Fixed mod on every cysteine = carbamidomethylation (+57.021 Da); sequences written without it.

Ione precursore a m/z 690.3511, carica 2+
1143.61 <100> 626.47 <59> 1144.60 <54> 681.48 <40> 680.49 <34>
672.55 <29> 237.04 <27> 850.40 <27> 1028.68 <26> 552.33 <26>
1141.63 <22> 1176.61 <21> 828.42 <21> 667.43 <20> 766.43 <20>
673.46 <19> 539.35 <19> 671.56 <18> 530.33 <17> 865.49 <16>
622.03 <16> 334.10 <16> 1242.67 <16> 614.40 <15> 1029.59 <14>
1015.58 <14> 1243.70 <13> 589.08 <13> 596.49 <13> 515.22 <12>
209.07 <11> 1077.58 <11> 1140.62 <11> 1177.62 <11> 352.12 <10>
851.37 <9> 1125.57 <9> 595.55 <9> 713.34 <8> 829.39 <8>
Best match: HVDYVVDQVVGK, carrying a sodium ion in place of a proton (+21.982 Da) at an undetermined site
Confidence: 0.90
Next best: none
Protein: DNA topoisomerase 2-beta (TOP2B, Q02880)
Precursor neutral mass: 1378.688 Da
Marked peaks:
209.07 → a2
237.04 → b2
334.10 → b3-H2O or y6^2
352.12 → b3
515.22 → b4
530.33 → y5
539.35 → b9^2
614.40 → b5
622.03 → y11^2
667.43 → y6
681.48 → p-H2O^2
713.34 → b6
766.43 → y7
850.40 → b7
851.37 → b7 isotope
865.49 → y8
1028.68 → y9
1029.59 → y9 isotope
1077.58 → b9
1125.57 → y10-H2O
1143.61 → y10
1144.60 → y10 isotope
1176.61 → b10
1177.62 → b10 isotope
1242.67 → y11
1243.70 → y11 isotope

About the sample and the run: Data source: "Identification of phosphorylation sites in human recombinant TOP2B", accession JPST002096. Sample: Homo sapiens. The study asks how ERK1 and ERK2 regulate TOP2B during immediate early gene transcription. Recombinant deubiquitinated human TOP2B purified from HEK293 cells was phosphorylated in vitro by ERK1 or ERK2 forms, or given kinase storage buffer only, and the TOP2B gel band was analysed to map phosphorylation sites. Experimental condition: strain: HEK293 (protein source); material: recombinant deubiquitinated TOP2B protein, gel band; method: nano C18 LC-MS/MS, LTQ-Orbitrap Velos Pro, CID top-10. Proteolysis: trypsin. Fragmentation method: CID. Fragment masses are of low resolution, good to about 0.5 m/z.